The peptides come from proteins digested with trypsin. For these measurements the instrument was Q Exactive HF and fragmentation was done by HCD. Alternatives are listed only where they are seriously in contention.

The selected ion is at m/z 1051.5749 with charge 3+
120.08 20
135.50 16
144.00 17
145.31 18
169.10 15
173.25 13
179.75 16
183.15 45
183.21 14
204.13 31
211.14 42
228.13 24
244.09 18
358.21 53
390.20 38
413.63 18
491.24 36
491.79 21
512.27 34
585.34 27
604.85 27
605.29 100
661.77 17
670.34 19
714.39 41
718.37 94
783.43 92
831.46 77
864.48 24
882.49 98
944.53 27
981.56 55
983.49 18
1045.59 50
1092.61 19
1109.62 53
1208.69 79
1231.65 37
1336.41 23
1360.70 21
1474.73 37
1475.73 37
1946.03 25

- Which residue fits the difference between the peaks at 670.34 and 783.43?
  The residue mass of leucine or isoleucine (L/I) is 113.08, which matches the gap of 113.09.

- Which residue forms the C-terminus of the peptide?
  Lysine (K).

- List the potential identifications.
  PATLETGLVVQVPIFINEGETLIINTGEGK
Confidence: high
Also possible: n/a

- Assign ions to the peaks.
  120.08: immonium F
169.10: b2
183.15: int PI-CO
204.13: y2
211.14: int PI
228.13: int VQ
244.09: int NE
358.21: int PIF
390.20: y4
491.24: y5
512.27: b5
585.34: int PIFIN
605.29: y6
670.34: b7
718.37: y7
783.43: b8
831.46: y8
864.48: b9-H2O
882.49: b9
944.53: y9
981.56: b10
1045.59: y10
1092.61: b11-NH3
1109.62: b11
1208.69: b12
1231.65: y12
1360.70: y13
1474.73: y14
1475.73: y14 isotope

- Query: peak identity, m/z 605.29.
  m/z 605.29 corresponds to y6, i.e. the last 6 residues (NTGEGK), charge 1+.

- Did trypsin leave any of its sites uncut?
  No missed cleavages.

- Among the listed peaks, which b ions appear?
  b2, b5, b7, b8, b9, b10, b11 and b12.

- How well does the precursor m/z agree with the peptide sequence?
  Against the calculated m/z of 1051.5745, the error is +0.4 ppm.